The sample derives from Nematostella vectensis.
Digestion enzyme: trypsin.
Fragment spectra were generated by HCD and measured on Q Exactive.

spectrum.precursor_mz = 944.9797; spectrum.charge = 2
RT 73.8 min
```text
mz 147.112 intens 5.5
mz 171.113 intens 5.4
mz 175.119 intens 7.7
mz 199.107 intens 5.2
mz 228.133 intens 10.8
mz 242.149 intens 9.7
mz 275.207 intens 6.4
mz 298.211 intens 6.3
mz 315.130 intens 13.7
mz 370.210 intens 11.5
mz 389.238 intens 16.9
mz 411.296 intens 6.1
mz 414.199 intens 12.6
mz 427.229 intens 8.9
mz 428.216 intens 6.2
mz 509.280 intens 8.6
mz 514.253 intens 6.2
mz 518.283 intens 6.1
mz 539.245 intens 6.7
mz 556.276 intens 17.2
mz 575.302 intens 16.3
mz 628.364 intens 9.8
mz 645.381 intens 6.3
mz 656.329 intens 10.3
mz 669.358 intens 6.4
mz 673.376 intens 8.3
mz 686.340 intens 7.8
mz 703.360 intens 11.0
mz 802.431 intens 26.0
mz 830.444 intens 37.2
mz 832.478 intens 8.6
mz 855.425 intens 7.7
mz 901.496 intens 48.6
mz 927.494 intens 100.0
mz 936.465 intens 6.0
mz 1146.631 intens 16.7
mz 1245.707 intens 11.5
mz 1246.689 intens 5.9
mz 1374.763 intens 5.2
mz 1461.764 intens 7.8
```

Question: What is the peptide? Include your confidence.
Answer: NDPTSEVSNLSLEEVKK
Est. probability: 99%

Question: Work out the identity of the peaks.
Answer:
y(1): 147.112
y(2): 275.207
y(15)++: 830.444
y(7): 832.478
parent-NH3++: 936.465
y(10): 1146.631
y(11): 1245.707
y(12): 1374.763
y(13): 1461.764

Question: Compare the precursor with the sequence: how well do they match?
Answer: The computed m/z is 944.9786; the error is therefore +1.2 ppm.

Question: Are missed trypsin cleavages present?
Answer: 1 altogether: after K16.